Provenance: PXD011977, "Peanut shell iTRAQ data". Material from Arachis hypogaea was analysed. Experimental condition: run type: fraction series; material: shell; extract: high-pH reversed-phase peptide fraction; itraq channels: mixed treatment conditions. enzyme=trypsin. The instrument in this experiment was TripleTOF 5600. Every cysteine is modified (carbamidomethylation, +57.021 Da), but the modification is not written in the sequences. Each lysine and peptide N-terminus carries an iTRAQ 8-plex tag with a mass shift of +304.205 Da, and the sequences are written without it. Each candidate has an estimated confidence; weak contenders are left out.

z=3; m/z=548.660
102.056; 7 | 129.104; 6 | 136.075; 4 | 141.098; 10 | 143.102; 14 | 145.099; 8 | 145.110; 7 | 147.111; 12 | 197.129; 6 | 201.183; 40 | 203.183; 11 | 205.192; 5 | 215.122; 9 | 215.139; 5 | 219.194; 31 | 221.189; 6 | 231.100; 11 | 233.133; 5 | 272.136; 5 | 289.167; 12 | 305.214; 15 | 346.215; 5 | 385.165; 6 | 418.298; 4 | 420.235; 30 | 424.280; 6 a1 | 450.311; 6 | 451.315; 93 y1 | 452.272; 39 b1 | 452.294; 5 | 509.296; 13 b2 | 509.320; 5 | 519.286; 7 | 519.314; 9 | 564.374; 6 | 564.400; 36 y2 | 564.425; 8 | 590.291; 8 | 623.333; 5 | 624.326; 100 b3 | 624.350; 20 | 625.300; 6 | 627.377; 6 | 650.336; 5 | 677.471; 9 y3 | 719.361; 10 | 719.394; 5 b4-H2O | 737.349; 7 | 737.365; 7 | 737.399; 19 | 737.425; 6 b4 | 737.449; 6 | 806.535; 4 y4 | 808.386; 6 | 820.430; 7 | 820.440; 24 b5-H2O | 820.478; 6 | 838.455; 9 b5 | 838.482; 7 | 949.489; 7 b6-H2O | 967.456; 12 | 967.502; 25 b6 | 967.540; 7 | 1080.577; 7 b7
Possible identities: {"FGDITELIK": "99%"}
Modified residues: only the fixed ones; Explained intensity: 45%; Bonds covered: 8 of 8; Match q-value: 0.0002; Measured neutral mass: 1642.958 Da